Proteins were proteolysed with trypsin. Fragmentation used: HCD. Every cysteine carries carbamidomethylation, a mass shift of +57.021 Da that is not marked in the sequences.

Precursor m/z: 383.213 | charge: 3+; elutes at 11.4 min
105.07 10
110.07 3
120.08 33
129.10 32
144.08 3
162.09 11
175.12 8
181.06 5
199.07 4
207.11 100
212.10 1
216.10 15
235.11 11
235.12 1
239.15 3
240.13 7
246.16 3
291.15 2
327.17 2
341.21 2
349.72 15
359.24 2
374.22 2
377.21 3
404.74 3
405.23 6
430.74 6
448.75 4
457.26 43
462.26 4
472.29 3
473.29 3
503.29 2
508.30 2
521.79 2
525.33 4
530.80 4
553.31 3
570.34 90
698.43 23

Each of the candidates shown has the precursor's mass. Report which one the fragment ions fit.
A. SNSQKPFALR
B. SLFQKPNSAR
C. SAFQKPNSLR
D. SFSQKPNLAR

Candidate D: SFSQKPNLAR. Matched b and y ions: 3 for A, 3 for B, 2 for C and 10 for D.

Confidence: almost certain, 99%
Ions assigned: imm. F 120.08, y(1) 175.12, a(2) 207.11, PN internal 212.10, SQ internal 216.10, b(2) 235.11, y(2) 246.16, y(6)-NH3^2 341.21, y(6)^2 349.72, y(3) 359.24, parent-H2O^3 377.21, y(7)-NH3^2 405.23, y(8)-NH3^2 448.75, y(8)^2 457.26, y(4) 473.29, y(9)-H2O^2 521.79, y(9)^2 530.80, y(5)-NH3 553.31, y(5) 570.34, y(6) 698.43